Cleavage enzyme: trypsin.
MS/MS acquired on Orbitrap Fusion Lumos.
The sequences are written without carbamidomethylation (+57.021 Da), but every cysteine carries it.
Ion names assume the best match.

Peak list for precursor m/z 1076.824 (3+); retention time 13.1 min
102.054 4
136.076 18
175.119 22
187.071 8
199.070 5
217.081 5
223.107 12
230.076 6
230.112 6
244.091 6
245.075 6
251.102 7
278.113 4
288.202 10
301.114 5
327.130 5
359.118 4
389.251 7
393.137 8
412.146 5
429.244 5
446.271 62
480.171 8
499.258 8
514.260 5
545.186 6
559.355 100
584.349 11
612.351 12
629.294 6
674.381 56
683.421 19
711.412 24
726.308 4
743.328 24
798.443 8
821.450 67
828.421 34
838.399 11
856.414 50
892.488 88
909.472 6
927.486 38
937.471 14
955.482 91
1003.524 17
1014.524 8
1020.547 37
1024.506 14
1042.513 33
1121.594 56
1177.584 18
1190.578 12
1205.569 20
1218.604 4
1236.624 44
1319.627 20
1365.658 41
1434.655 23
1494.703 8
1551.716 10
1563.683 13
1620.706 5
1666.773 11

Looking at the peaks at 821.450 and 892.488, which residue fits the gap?
For a gap of 71.038, the match is alanine (A), with residue mass 71.037.

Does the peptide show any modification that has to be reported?
The answer is no.

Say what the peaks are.
559.355 (y5), 955.482 (b8), 892.488 (y8), 821.450 (y7), 446.271 (y4), 674.381 (y6), 1121.594 (y10), 856.414 (b7), 1236.624 (y11), 1365.658 (y12), 927.486 (a8), 1020.547 (y9), 828.421 (a7), 1042.513 (b9), 743.328 (b6), 1434.655 (b12), 175.119 (y1), 1205.569 (b10), 1319.627 (b11), 1177.584 (a10), 136.076 (immonium Y), 1003.524 (y9-NH3), 1024.506 (b9-H2O), 937.471 (b8-H2O), 1563.683 (b13), 223.107 (int. SY-CO), 838.399 (b7-H2O), 1551.716 (y14), 288.202 (y2), 393.137 (int. YND), 1494.703 (y13), 1014.524 (a9), 187.071 (int. EG), 499.258 (int. IRDN), 480.171 (int. SYND), 389.251 (y3), 251.102 (int. SY), 629.294 (b5), 230.076 (int. DN), 245.075 (b2), 230.112 (int. TQ), 244.091 (int. EGG), 1620.706 (b14), 217.081 (a2), 429.244 (y4-NH3), 301.114 (int. EGGG), 514.260 (b4), 278.113 (int. YN), 359.118 (int. NDE), 726.308 (b6-NH3), 1218.604 (y11-H2O), 102.054 (a1)

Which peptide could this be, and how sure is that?
EDIRDNIVSYNDEGGGEEDTQAFDIGTLR
Posterior probability: 99%